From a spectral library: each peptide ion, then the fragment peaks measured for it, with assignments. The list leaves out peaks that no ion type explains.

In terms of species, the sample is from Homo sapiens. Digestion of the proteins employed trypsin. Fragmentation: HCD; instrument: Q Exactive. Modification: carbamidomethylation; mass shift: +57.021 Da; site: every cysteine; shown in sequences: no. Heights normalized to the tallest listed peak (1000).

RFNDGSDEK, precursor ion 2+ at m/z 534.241
MZ=101.108|INT=13 immonium K,
MZ=102.055|INT=79 immonium E,
MZ=112.087|INT=12 immonium R-NH3,
MZ=129.102|INT=307 y1-H2O,
MZ=130.086|INT=200 y1-NH3,
MZ=147.113|INT=267 y1,
MZ=245.077|INT=19 internal-DE,
MZ=258.145|INT=434 y2-H2O,
MZ=267.126|INT=11 b4^2,
MZ=276.155|INT=297 y2,
MZ=304.176|INT=18 b2,
MZ=391.182|INT=23 y3,
MZ=418.219|INT=33 b3,
MZ=478.215|INT=12 y4,
MZ=516.220|INT=61 b4-NH3,
MZ=525.235|INT=74 parent-H2O^2,
MZ=525.730|INT=76 parent-NH3^2,
MZ=590.267|INT=54 b5,
MZ=649.304|INT=31 a6,
MZ=659.288|INT=27 b6-H2O,
MZ=660.274|INT=15 b6-NH3,
MZ=677.299|INT=77 b6,
MZ=774.316|INT=38 b7-H2O,
MZ=775.299|INT=126 b7-NH3,
MZ=792.325|INT=1000 b7,
MZ=893.373|INT=108 a8,
MZ=903.357|INT=15 b8-H2O,
MZ=904.342|INT=27 b8-NH3,
MZ=911.374|INT=20 y8,
MZ=921.368|INT=248 b8
Certainty: 99%